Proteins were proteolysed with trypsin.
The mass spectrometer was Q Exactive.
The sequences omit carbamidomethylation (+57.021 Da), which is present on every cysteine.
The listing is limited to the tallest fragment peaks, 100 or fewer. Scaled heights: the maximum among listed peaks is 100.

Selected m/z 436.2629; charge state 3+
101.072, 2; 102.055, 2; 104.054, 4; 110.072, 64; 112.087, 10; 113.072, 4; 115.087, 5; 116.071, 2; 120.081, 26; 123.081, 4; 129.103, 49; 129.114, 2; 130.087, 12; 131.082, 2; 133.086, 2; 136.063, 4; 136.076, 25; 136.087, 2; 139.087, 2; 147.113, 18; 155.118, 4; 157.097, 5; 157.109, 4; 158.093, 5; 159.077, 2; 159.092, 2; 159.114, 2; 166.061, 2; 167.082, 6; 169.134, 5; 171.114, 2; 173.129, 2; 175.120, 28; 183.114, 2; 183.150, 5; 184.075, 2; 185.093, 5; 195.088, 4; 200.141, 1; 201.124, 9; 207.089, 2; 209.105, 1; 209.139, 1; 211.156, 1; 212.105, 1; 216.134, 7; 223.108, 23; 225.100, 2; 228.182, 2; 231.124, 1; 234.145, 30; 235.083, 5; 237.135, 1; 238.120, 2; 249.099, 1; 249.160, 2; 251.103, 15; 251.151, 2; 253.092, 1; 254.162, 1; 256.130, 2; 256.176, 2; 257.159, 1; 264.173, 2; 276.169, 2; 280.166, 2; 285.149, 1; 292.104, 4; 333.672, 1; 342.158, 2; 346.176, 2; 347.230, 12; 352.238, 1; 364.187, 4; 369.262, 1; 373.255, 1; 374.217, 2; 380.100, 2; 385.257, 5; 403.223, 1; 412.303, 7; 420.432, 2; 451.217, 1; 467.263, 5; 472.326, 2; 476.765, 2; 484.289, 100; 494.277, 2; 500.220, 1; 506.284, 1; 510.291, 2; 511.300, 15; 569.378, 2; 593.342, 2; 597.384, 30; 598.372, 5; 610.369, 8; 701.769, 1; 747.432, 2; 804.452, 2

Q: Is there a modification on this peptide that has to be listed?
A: No, there is none to report.

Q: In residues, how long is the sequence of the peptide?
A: 11 residues.

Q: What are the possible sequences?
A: RVLDLISYISK
Match probability: 99%
Could also be: nothing close

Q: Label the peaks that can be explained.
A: 147.113 -> y1, 234.145 -> y2, 347.230 -> y3, 510.291 -> y4, 256.176 -> b2, 369.262 -> b3, 484.289 -> b4, 129.103 -> y1-H2O, 130.087 -> y1-NH3, 216.134 -> y2-H2O, 120.081 -> b2-NH3²⁺, 352.238 -> b3-NH3, 467.263 -> b4-NH3, 129.114 -> a1, 228.182 -> a2, 346.176 -> int(ISY-H2O), 364.187 -> int(ISY), 451.217 -> int(SYIS), 112.087 -> imm R-NH3, 136.076 -> imm Y

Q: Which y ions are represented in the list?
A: y1, y2, y3 and y4.

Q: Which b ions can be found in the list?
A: b2, b3 and b4.

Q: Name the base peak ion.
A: It is b4 at m/z 484.289: the first 4 residues (RVLD), charge 1+.

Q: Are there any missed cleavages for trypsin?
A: Cleavage was missed after R1, for a total of 1.